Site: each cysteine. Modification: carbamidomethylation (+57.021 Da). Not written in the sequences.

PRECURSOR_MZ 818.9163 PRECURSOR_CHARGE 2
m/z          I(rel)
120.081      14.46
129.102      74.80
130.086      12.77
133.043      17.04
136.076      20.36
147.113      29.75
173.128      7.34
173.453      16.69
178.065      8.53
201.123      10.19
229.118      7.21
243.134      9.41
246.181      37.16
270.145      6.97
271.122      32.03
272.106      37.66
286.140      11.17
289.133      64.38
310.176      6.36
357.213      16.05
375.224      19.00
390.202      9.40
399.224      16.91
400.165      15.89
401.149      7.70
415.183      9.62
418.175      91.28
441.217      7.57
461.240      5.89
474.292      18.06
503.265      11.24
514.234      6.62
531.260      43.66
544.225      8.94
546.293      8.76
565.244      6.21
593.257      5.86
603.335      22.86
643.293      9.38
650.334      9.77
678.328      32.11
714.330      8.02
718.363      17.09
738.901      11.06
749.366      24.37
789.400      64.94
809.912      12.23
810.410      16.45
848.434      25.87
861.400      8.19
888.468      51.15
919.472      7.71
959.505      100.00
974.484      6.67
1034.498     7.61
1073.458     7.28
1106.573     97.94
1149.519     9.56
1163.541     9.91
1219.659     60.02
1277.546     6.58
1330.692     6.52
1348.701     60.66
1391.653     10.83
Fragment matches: 147.113 = y1 +K, 246.181 = y2 +V, 375.224 = y3 +E, 474.292 = y4 +V, 603.335 = y5 +E, 718.363 = y6 +D, 789.400 = y7 +A, 888.468 = y8 +V, 959.505 = y9 +A, 1106.573 = y10 +F, 1219.659 = y11 +L, 1348.701 = y12 +E, 738.901 = y13^2 +K, 289.133 = b2 +CK, 418.175 = b3 +E, 531.260 = b4 +L, 678.328 = b5 +F, 749.366 = b6 +A, 848.434 = b7 +V, 919.472 = b8 +A, 1034.498 = b9 +D, 1163.541 = b10 +E, 1391.653 = b12 +VE, 129.102 = y1-H2O, 130.086 = y1-NH3, 357.213 = y3-H2O, 1330.692 = y12-H2O, 271.122 = b2-H2O, 272.106 = b2-NH3, 400.165 = b3-H2O, 401.149 = b3-NH3, 514.234 = b4-NH3, 133.043 = a1, 503.265 = a4, 650.334 = a5, 809.912 = parent-H2O^2, 810.410 = parent-NH3^2, 201.123 = EV-CO internal, 229.118 = EV internal, 243.134 = EL internal, 286.140 = VAD internal, 390.202 = ELF internal, 415.183 = VADE internal, 461.240 = ELFA internal, 120.081 = imm(F)
Plausible peptides:
1. CKELFAVADEVEVK | 0.99
Modifications: only the fixed ones
Explained intensity: 88%
Backbone bonds with an ion: 13 of 13
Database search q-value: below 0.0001
From protein: SSU ribosomal protein S1p (SMUL_0798, A0AA86AJX6)
Position in protein: 427-440
Taxon: Sulfurospirillum multivorans
Observed mass: 1635.818 Da
Stretches of unproven order: none

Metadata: Organisms in this study: Sulfurospirillum multivorans and Sulfurospirillum cavolei NBRC 109482. Digested with trypsin. Setup: Orbitrap Fusion, HCD.